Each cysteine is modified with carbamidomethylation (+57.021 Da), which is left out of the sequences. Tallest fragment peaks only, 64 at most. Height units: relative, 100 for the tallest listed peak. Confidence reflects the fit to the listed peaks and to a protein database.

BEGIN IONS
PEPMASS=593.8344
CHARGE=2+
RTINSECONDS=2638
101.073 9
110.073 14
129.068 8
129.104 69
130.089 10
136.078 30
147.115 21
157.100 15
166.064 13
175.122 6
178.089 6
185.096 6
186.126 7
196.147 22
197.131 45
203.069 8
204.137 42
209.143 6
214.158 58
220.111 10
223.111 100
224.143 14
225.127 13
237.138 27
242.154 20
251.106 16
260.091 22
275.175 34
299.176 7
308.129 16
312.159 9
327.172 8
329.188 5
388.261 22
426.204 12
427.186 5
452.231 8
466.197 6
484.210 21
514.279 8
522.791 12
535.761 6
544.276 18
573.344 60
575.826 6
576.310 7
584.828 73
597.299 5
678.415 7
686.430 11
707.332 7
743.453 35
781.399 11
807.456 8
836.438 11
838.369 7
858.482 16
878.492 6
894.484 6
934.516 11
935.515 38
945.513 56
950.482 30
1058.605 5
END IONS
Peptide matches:
1) QLSDGLGQLAGK (confidence 0.99)
Mods: none; Elemental formula: C50H87N15O18; Error: +15.9 ppm; Explained intensity: 56%; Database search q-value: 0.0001; Observed mass: 1185.654 Da; Stretches of unproven order: G7-Q8
Fragment annotation:
147.115	y1+
204.137	y2+
275.175	y3+
388.261	y4+
573.344	y6+
686.430	y7+
743.453	y8+
858.482	y9+
945.513	y10+
1058.605	y11+
242.154	b2+
329.188	b3+
129.104	y1-H2O+
130.089	y1-NH3+
186.126	y2-H2O+
224.143	b2-H2O+
225.127	b2-NH3+
312.159	b3-NH3+
426.204	b4-H2O+
427.186	b4-NH3+
484.210	b5-NH3+
597.299	b6-NH3+
781.399	b8-H2O+
894.484	b9-H2O+
101.073	a1+
214.158	a2+
584.828	parent-H2O++
129.068	int(AG)
203.069	int(SD)
260.091	int(SDG)
299.176	int(LGQ)

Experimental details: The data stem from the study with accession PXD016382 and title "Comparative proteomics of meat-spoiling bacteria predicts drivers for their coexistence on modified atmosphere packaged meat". The sample: material: bacterial cells; medium: meat simulation medium; time: exponential growth phase. The sample was digested using trypsin. Mass spectrometer Q Exactive HF-X, fragmentation HCD.